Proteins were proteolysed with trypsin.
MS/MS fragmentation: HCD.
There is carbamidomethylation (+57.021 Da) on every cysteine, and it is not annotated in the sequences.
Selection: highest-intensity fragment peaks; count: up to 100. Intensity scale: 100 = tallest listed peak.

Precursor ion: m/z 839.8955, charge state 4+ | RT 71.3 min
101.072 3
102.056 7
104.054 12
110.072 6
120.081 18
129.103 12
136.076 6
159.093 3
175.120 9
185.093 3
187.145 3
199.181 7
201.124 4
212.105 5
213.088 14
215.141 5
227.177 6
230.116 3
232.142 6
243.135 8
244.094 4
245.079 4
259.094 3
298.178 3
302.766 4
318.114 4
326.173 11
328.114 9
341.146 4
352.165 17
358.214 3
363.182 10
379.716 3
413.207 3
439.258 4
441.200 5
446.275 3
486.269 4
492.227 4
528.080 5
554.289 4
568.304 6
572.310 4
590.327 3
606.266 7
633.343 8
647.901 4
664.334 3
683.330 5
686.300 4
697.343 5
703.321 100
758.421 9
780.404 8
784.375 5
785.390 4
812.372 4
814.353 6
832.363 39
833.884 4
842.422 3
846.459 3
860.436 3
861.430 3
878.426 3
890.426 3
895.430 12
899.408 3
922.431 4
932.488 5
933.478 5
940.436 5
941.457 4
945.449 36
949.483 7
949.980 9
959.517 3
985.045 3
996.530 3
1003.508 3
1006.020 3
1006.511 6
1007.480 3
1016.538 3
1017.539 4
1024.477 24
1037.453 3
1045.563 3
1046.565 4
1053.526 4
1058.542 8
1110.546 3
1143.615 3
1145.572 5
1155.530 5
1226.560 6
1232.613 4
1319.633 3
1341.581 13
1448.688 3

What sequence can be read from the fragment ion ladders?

A precursor at m/z 839.8955 with charge 4+ means a neutral mass of 3355.553 Da.

y series, reading in from the C-terminus, initial value water plus a proton (19.018):
y1 175.120: +156.102 = R
y2 232.142: +57.022 = G
y3 363.182: +131.040 = M
y4 492.227: +129.045 = E
y5 606.266: +114.039 = N
y6 703.321: +97.055 = P
y7 832.363: +129.042 = E
y8 945.449: +113.086 = L/I
y9 1058.542: +113.093 = L/I
y10 1145.572: +87.030 = S
y11 1232.613: +87.041 = S
y12 1319.633: +87.020 = S
y13 1448.688: +129.055 = E
Last y ion to MH+: 1907.87 = an open gap

b ladder (N-terminus first), start = proton (1.007):
b ion 358.214: +357.207 = an open gap
b ion 486.269: +128.055 = Q
b ion 633.343: +147.074 = F
b ion 780.404: +147.061 = F
b ion 895.430: +115.026 = D
b ion 1024.477: +129.047 = E
b ion 1155.530: +131.053 = M
b ion 1226.560: +71.030 = A
b ion 1341.581: +115.021 = D

From b 1341.581, y 1448.688 and the neutral mass: 567.30 = an open gap

What the steps support is [gap 357.207]QFFDEMAD[gap 567.30]ESSSLLEPNEMGR; they leave the rest open. I and L are not distinguished.

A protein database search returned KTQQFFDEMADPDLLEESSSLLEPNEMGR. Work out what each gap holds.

357.207 = KTQ (calculated 357.201)
567.30 = PDLLE (calculated 567.290)
The whole peptide comes to 3355.522 Da, against 3355.553 measured.

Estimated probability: 0.99
Peaks accounted for: 101.07 (immonium Q), 102.06 (immonium E), 104.05 (immonium M), 120.08 (immonium F), 175.12 (y1), 185.09 (int(DP-CO)), 199.18 (int(LL-CO)), 201.12 (int(SL)), 212.11 (int(PN)), 213.09 (int(DP)), 215.14 (int(LE-CO)), 227.18 (int(LL)), 230.12 (int(TQ)), 232.14 (y2), 243.14 (int(LE)), 244.09 (int(NE)), 245.08 (int(DE)), 259.09 (int(EE)), 318.11 (int(MAD)), 326.17 (int(PDL)), 328.11 (int(DPD)), 341.15 (int(EPN)), 352.17 (y6(2+)), 358.21 (b3), 363.18 (y3), 439.26 (int(PDLL)), 441.20 (int(DPDL)), 486.27 (b4), 492.23 (y4), 568.30 (int(PDLLE)), 606.27 (y5), 633.34 (b5), 686.30 (y6-NH3), 697.34 (int(PDLLEE)), 703.32 (y6), 780.40 (b6), 814.35 (y7-H2O), 832.36 (y7), 833.88 (b14(2+)), 878.43 (b7-NH3), 890.43 (b15(2+)), 895.43 (b7), 945.45 (y8), 1024.48 (b8), 1058.54 (y9), 1145.57 (y10), 1155.53 (b9), 1226.56 (b10), 1232.61 (y11), 1319.63 (y12), 1341.58 (b11), 1448.69 (y13)